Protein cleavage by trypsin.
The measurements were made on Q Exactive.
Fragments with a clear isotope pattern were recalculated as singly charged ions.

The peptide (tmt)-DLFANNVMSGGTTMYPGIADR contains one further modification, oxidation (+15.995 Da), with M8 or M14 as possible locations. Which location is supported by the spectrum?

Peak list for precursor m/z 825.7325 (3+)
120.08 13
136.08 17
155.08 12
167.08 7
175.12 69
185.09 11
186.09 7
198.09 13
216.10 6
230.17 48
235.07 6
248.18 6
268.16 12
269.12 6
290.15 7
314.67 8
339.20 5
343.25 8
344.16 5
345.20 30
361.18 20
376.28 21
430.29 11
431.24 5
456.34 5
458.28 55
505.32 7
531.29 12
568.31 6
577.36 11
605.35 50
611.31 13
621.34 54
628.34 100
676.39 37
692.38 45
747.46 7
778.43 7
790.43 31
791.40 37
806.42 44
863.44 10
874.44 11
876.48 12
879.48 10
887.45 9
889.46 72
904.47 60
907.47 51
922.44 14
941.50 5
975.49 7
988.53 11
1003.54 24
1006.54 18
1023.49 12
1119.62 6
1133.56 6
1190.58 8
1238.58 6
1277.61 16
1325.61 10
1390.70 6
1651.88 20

The modification must be on M8, not on M14, to fit y(8) at 922.44, y(9) at 1023.49 and y(13) at 1325.61. Site = M8; peptide = (tmt)-DLFANNVM(ox)SGGTTMYPGIADR.

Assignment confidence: very strong, 99%
Labelled peaks: {"y(1)": 175.12, "y(2)": 290.15, "y(3)": 361.18, "y(5)": 531.29, "y(6)": 628.34, "y(6) 2+": 314.67, "y(7)": 791.40, "y(8)": 922.44, "y(9)": 1023.49, "y(12)": 1238.58, "y(13)": 1325.61, "b(1)": 345.20, "b(2)": 458.28, "b(3)": 605.35, "b(4)": 676.39, "b(5)": 790.43, "b(6)": 904.47, "b(7)": 1003.54, "y(3)-NH3": 344.16, "y(6)-NH3": 611.31, "b(6)-NH3": 887.45, "b(8)-NH3": 1133.56, "b(10)-NH3": 1277.61, "a(2)": 430.29, "a(3)": 577.36, "a(6)": 876.48, "internal PG": 155.08, "internal AN": 186.09, "internal GGT-H2O": 198.09, "internal GGT": 216.10, "internal M(ox)S": 235.07, "internal PGI": 268.16, "internal PGIA": 339.20, "imm. F": 120.08, "imm. Y": 136.08, "cleaved tag": 230.17}